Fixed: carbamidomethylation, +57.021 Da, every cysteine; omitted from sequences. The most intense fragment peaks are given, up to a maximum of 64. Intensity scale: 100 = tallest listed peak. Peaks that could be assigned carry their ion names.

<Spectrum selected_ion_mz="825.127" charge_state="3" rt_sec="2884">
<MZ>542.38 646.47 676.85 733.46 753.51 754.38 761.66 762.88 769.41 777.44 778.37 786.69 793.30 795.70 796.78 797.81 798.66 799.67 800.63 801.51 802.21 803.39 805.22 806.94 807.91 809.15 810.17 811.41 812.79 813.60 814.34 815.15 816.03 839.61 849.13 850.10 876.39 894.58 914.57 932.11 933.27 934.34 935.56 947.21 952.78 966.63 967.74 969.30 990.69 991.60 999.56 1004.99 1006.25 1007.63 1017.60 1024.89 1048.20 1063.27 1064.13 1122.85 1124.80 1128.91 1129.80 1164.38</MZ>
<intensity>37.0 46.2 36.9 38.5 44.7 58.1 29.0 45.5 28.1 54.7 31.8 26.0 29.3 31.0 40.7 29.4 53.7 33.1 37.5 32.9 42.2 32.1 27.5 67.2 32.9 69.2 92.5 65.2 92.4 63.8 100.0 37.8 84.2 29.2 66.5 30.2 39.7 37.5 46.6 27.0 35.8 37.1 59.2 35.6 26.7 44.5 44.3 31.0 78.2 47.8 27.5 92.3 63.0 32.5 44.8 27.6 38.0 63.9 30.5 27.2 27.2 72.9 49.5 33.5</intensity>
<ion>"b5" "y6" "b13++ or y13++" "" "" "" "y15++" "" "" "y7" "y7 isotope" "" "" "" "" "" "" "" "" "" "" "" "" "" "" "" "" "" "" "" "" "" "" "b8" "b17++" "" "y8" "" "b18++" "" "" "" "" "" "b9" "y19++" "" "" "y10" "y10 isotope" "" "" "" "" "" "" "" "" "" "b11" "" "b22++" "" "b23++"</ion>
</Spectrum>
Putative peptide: LLDVTPLSLGIETMGGVMTTLIAK
Confidence in the match: 0.90
Monoisotopic mass: 2472.3583 Da; Share of listed intensity explained: 26%; Observed mass: 2472.359 Da; Cleavage: one end was not made by the enzyme; Order taken from the database: L1-T5, P6-S8, G10-I11, E12-M14, T19-I22

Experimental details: Recombinant proteins (Plk-containing H1.2, Aha-ubiquitin or their click conjugates) analysed intact on an Agilent 1200 HPLC coupled to a Bruker micrOTOF II; spectra recalibrated and deconvoluted in Compass DataAnalysis. Experimental condition: method: intact protein mass, micrOTOF II ESI-TOF. Protein digestion was performed with trypsin. The fragments were produced by CID. The fragment scans are low resolution (about ±0.5 m/z).